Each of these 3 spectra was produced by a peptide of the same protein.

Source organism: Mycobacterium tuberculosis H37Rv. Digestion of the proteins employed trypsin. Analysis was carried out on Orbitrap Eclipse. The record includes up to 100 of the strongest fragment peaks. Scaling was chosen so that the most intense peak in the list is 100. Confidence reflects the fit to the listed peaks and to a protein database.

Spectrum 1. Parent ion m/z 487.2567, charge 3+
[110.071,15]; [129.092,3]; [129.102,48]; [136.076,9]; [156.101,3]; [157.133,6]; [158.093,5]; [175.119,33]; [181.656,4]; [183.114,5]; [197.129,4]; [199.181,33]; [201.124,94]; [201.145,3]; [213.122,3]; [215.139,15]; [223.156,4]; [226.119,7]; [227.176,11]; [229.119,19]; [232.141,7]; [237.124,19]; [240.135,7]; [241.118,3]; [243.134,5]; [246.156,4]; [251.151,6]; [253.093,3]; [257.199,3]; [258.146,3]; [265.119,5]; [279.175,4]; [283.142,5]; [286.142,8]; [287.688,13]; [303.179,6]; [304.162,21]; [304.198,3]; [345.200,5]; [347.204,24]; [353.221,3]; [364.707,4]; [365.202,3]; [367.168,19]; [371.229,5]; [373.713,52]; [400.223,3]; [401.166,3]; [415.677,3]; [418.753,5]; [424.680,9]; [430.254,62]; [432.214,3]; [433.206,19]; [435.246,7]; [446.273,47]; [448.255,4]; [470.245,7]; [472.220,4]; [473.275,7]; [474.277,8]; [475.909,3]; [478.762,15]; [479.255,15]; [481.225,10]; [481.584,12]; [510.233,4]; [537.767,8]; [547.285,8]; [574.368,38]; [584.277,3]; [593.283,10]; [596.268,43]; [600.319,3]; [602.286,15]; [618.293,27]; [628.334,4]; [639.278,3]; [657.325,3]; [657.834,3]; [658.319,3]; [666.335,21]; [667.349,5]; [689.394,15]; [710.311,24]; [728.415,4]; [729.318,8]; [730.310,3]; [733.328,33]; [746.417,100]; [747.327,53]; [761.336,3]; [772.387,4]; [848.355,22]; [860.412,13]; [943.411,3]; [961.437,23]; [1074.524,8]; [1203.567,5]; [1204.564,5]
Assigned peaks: 110.071 Imm-H, 129.102 b2++, 136.076 Imm-Y, 158.093 y1-NH3+, 175.119 y1+, 257.199 b2+, 304.162 y2+, 353.221 int KEI-H2O, 367.168 y5++, 371.229 int KEI, 415.677 y6-H2O++, 424.680 y6++, 433.206 y3+, 472.220 y7-H2O++, 481.225 y7++, 481.584 precursor-NH3+++, 537.767 y8++, 593.283 y9-H2O++, 596.268 y4+, 602.286 y9++, 657.325 y10-H2O++, 666.335 y10++, 733.328 y5+, 848.355 y6+, 961.437 y7+, 1074.524 y8+, 1203.567 y9+, 1204.564 y9+ M+1
Interpretation: KKEILDHYEER [secure, 99%]
Likely co-fragmented peptide: DLGDKVTAR/2 at m/z 487.77, with 229.119 b2+, 246.156 y2+, 286.142 b3+, 347.204 y3+, 401.166 b4+, 446.273 y4+, 574.368 y5+, 628.334 b6+, 689.394 y6+, 746.417 y7+

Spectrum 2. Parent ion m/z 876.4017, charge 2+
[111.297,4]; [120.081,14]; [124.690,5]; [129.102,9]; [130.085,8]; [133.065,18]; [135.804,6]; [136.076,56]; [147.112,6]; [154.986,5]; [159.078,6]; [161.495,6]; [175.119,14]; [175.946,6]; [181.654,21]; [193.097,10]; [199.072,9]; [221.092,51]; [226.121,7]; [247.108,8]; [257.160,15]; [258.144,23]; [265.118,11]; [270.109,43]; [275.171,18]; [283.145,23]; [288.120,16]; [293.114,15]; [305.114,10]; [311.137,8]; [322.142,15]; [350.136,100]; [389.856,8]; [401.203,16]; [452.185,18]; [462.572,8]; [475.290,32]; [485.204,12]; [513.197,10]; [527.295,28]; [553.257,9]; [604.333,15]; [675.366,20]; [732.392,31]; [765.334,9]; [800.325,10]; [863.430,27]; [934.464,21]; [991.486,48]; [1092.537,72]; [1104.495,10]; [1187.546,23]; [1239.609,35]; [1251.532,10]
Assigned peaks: 120.081 Imm-F, 129.102 y1-H2O+, 130.085 y1-NH3+, 136.076 Imm-Y, 147.112 y1+, 159.078 int TG, 193.097 a2+, 221.092 b2+, 257.160 y2-H2O+, 258.144 y2-NH3+, 265.118 int EY-CO, 270.109 int AES-H2O, 275.171 y2+, 283.145 int YF-CO, 288.120 int AES, 293.114 int EY, 311.137 int YF, 322.142 a3+, 350.136 b3+, 401.203 int AESI, 475.290 y4+, 485.204 a4+, 513.197 b4+, 604.333 y5+, 675.366 y6+, 732.392 y7+, 800.325 b7-H2O+, 863.430 y8+, 934.464 y9+, 991.486 y10+, 1092.537 y11+, 1239.609 y12+
Interpretation: YGEYFTGAMGAESIQK [secure, 99%]

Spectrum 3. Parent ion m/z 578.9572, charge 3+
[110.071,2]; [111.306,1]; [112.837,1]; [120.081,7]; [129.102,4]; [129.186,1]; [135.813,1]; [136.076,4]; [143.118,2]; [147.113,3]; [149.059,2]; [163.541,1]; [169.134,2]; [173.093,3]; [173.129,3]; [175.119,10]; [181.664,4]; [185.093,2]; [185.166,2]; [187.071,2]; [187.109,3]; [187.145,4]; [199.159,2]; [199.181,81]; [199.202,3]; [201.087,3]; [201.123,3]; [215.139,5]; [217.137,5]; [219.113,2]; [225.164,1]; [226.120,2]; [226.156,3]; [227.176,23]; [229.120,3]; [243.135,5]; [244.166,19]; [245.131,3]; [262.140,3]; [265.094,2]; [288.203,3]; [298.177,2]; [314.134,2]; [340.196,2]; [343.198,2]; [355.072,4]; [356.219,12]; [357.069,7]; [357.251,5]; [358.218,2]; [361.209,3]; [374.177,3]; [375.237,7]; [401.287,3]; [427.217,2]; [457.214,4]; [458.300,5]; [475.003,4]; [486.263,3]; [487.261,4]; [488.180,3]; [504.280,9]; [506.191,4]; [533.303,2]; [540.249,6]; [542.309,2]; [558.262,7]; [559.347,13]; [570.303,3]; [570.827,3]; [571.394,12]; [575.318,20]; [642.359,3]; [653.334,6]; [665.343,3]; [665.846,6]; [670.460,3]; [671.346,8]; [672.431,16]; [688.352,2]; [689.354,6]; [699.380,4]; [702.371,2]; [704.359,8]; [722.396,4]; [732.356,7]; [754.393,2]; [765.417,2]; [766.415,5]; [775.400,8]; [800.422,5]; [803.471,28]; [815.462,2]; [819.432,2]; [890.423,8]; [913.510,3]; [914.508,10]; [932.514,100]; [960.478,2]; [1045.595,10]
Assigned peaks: 120.081 Imm-F, 175.119 y1+, 199.181 a2+, 227.176 b2+, 288.203 y2+, 356.219 b3+, 375.237 y3+, 486.263 y4-H2O+, 504.280 y4+, 506.191 int ENFD, 575.318 y5+, 704.359 y6+, 732.356 b6+, 775.400 y7+, 890.423 y8+, 960.478 b8+
Interpretation: LIENFDIDAEAESLR [secure, 99%]
Likely co-fragmented peptide: LIEMLTTLPK/2 at m/z 579.84, with 147.113 y1+, 244.166 y2+, 357.251 y3+, 458.300 y4+, 487.261 b4+, 559.347 y5+, 672.431 y6+, 803.471 y7+, 932.514 y8+, 1045.595 y9+

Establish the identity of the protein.
DNA-directed RNA polymerase subunit beta' (rpoC, P9WGY7).

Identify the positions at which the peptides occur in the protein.
YGEYFTGAMGAESIQK (248-263), LIENFDIDAEAESLR (264-278), KKEILDHYEER (742-752).

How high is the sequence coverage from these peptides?
The covered part amounts to 42 of 1316 residues (3%).